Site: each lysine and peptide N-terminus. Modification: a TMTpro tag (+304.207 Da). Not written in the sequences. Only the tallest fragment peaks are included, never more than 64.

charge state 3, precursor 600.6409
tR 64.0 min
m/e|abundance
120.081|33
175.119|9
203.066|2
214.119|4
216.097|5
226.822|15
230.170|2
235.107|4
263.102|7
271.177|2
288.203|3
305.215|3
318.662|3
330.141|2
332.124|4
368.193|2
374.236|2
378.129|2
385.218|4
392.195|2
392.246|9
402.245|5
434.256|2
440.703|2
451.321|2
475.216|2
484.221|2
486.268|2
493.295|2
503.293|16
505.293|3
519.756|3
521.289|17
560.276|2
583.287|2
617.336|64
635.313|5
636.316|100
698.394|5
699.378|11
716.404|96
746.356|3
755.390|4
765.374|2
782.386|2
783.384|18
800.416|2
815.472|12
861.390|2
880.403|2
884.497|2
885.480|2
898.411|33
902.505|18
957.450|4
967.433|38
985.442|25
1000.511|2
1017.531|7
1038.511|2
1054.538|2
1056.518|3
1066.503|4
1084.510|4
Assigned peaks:
immonium F	120.08
y1	175.12
DS internal	203.07
VN internal	214.12
NT internal	216.10
DF-CO internal	235.11
DF internal	263.10
y2-NH3	271.18
y2	288.20
intact tag	305.22
NTN internal	330.14
DFD internal	378.13
y3-NH3	385.22
b1	392.25
y3	402.25
y4-NH3	486.27
a2	493.30
y4	503.29
b2	521.29
y5	617.34
b3	636.32
y6-H2O	698.39
y6-NH3	699.38
y6	716.40
a4	755.39
b4-H2O	765.37
b4	783.38
y7	815.47
b5-H2O	880.40
y8-H2O	884.50
y8-NH3	885.48
b5	898.41
y8	902.51
a6	957.45
b6-H2O	967.43
b6	985.44
y9-NH3	1000.51
y9	1017.53
a7	1056.52
b7-H2O	1066.50
b7	1084.51
Candidate: SEDFDSVVNTNLR
Reliability: 99%
Mods: only the fixed ones; Chemical formula: C70[13C]7H123N19[15N]2O28; Monoisotopic mass: 1798.9022 Da; Error: -0.7 ppm; Share of listed intensity explained: 90%; Backbone bonds with an ion: 12 of 12; Organism: Bdellovibrio bacteriovorus; Precursor neutral mass: 1798.901 Da; Stretches of unproven order: none
Likely also present: EAIASYDWAENAR (3+, m/z 600.63): b2 505.29, y5 560.28, y6 746.36, y7 861.39, b7 1054.54

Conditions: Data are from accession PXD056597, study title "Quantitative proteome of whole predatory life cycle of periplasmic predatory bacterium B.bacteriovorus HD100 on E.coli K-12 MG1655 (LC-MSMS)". The sample was obtained from Bdellovibrio bacteriovorus HD100. The sample: strain: HD100 and K-12 MG1655; material: cell pellet; genotype: wild type; medium: Ca/HEPES buffer. The peptides result from digestion with trypsin. Tandem mass spectra were obtained on Orbitrap Fusion Lumos.